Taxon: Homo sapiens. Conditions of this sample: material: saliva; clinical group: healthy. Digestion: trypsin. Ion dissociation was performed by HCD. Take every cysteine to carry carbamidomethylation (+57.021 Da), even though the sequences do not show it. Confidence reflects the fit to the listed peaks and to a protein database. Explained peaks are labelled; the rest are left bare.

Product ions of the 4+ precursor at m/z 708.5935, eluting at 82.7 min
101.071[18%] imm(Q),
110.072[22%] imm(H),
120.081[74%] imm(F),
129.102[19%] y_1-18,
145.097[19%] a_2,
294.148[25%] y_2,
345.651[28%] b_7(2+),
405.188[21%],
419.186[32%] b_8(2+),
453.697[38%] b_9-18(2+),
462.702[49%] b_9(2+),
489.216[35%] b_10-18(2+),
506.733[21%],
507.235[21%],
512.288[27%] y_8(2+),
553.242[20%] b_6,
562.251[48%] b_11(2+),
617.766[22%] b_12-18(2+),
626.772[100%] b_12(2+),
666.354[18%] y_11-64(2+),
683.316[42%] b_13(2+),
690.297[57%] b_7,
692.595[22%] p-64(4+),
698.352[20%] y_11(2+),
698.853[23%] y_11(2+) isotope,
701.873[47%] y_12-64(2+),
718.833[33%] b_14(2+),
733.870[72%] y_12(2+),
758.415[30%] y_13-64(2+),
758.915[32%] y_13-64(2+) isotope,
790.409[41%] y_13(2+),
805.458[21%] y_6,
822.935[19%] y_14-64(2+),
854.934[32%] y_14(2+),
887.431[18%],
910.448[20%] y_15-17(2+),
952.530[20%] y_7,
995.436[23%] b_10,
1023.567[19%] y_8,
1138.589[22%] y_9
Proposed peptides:
  ATGHGEHFSAQELAEQDAFLREIM[+15.9949]K (prob. 99%)
PTMs: oxidation on M24
Calculated monoisotopic mass: 2830.3344 Da
Precursor error: +3.7 ppm
Matched intensity: 94%
Bonds covered: 14 of 24
Organism: Homo sapiens
Precursor neutral mass: 2830.345 Da
Residues whose order the peaks leave open: A1-E6, E15-Q16, L20-I23, M24-K25